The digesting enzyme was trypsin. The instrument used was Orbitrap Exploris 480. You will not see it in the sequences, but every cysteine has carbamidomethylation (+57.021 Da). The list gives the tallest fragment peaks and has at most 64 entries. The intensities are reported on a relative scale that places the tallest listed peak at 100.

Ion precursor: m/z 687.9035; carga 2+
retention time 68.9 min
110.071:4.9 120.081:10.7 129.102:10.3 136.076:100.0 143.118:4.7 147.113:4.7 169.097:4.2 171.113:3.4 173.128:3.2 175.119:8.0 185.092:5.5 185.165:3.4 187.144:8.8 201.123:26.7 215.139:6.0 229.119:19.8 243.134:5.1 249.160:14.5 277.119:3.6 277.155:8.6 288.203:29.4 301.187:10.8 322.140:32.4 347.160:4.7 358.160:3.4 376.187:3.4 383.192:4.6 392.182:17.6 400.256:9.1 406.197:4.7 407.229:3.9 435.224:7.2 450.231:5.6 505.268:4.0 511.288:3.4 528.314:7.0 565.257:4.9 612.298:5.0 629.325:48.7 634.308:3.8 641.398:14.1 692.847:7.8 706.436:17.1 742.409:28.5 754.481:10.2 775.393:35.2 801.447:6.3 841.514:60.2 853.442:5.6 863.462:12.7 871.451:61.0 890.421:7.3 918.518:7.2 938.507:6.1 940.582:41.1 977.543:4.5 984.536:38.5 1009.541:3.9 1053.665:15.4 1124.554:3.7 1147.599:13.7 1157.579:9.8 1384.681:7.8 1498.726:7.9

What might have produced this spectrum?
TGYLVSLIQVGPK [99%]

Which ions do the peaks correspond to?
129.102 -> y1-H2O | 136.076 -> Imm-Y | 147.113 -> y1 | 301.187 -> y3 | 322.140 -> b3 | 400.256 -> y4 | 407.229 -> a4 | 435.224 -> b4 | 511.288 -> y5-NH3 | 528.314 -> y5 | 641.398 -> y6 | 754.481 -> y7 | 841.514 -> y8 | 940.582 -> y9 | 1053.665 -> y10
Probably co-isolated: DLYIEIPEDIR [z=2] - 175.119 -> y1 | 229.119 -> b2 | 288.203 -> y2 | 392.182 -> b3 | 505.268 -> b4 | 629.325 -> y5 | 634.308 -> b5 | 742.409 -> y6 | 871.451 -> y7 | 984.536 -> y8 | 1147.599 -> y9